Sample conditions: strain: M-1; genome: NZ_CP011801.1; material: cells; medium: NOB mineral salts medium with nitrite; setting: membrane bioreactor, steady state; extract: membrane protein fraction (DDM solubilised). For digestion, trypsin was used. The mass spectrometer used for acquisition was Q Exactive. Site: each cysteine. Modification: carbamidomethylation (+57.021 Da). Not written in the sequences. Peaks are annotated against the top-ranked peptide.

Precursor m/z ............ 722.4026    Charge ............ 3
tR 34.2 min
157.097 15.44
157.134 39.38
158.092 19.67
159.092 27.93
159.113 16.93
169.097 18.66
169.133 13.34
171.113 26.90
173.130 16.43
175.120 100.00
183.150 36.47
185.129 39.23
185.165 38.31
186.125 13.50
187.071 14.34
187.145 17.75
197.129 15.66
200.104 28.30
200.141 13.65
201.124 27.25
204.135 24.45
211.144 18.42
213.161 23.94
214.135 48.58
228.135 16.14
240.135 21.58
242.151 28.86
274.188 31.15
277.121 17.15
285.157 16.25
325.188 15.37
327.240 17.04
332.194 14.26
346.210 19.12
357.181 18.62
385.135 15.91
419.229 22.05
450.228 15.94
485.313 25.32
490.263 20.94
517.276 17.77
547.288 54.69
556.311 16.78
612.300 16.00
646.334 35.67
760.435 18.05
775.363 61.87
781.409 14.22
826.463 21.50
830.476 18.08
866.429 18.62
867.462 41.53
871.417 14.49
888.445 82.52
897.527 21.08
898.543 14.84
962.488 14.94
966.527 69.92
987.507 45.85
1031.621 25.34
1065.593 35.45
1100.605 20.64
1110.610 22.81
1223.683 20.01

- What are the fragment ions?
  y1 +R at 175.120, y2 +V at 274.188, y4 +NE at 517.276, y6 +EE at 775.363, y7 +L at 888.445, y8 +V at 987.507, y9 +L at 1100.605, b2 +AL at 185.129, b3 +G at 242.151, b9 at 867.462, b10 +V at 966.527, b11 +V at 1065.593, b15^2+ at 760.435, y1-NH3 at 158.092, y7-NH3 at 871.417, a2 at 157.134, PGDD internal at 385.135

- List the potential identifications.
  ALGLKPGDDVVLVLEENEVR (confident)

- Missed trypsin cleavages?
  No site was missed.

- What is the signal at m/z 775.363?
  It is y6 at m/z 775.363: the last 6 residues (EENEVR), charge 1+.

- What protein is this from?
  Transcriptional regulator, AbrB family (NITMOv2_3010, A0A0K2GEP4), residues 23 to 42.